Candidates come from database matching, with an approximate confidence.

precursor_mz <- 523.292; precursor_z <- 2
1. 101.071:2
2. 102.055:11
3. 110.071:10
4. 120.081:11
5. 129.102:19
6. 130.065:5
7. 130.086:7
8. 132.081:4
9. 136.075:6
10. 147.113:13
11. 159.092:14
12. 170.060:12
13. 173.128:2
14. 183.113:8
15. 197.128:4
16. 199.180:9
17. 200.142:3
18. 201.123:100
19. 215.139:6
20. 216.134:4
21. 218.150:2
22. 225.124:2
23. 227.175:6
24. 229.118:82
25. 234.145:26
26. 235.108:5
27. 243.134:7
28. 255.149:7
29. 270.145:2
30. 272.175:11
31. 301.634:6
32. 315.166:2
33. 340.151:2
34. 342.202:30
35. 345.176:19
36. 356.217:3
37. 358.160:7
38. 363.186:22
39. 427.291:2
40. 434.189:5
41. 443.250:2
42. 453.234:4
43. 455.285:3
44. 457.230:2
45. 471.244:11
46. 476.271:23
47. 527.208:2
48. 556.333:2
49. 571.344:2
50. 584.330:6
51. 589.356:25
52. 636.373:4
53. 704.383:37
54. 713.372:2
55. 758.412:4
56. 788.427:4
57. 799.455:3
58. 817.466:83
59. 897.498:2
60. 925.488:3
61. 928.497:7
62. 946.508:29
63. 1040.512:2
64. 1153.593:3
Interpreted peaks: {"147.11": "y1", "234.15": "y2", "363.19": "y3", "476.27": "y4", "589.36": "y5", "704.38": "y6", "817.47": "y7", "946.51": "y8", "229.12": "b2", "342.20": "b3", "457.23": "b4", "129.10": "y1-H2O", "130.09": "y1-NH3", "216.13": "y2-H2O", "345.18": "y3-H2O", "571.34": "y5-H2O", "799.46": "y7-H2O", "928.50": "y8-H2O", "201.12": "a2", "199.18": "LL-CO internal", "215.14": "EL-CO internal", "225.12": "EL-H2O internal", "227.18": "LL internal", "243.13": "EL internal", "340.15": "ELD-H2O internal", "356.22": "LLE internal", "358.16": "ELD internal", "443.25": "LLES internal", "455.29": "LDLL internal", "471.24": "ELDL internal", "102.06": "immonium E"}
Top candidate: VELDLLESK
Estimated confidence: 0.99
Theoretical neutral mass: 1044.5703 Da
Intensity explained: 79%
Specificity: one end was not made by the enzyme
Order taken from the database: none

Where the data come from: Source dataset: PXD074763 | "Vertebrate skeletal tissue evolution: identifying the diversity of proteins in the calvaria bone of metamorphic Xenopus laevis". Sampled organism(s): Xenopus laevis. Experimental condition: material: calvaria bone (frontoparietal); time: stage NF60 (metamorphic tadpole). Digested with trypsin. Instrument for these spectra: Q Exactive HF-X. These are deconvoluted peaks, so an ion of higher charge, the precursor included, can appear at its 1+ m/z.